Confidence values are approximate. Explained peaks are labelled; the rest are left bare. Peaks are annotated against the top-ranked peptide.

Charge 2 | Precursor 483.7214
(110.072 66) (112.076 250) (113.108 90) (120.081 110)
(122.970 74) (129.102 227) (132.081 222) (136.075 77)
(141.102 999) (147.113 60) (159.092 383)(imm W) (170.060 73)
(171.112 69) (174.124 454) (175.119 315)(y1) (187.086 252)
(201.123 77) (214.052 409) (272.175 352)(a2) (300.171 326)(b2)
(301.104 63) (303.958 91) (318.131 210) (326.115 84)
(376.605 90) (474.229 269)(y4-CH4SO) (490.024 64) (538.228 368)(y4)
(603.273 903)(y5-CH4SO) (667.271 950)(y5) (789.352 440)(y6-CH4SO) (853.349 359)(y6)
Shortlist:
  LWESM[Oxidation]ER: 0.99
Mods: oxidation on M5
Mass error: +0.6 ppm
Intensity explained: 53%
Backbone bonds with an ion: 4 of 6
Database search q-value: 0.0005
Precursor neutral mass: 965.428 Da

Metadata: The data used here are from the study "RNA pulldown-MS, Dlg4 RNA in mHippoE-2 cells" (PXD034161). The biological material was derived from Mus musculus. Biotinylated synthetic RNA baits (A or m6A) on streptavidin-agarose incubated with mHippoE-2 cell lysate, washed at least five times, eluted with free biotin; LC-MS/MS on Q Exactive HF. Conditions of this sample: strain: mHippoE-2; material: hippocampal cell line lysate; extract: RNA pulldown, streptavidin-agarose, biotin elution. The protease here was trypsin. The instrument in this experiment was Q Exactive HF.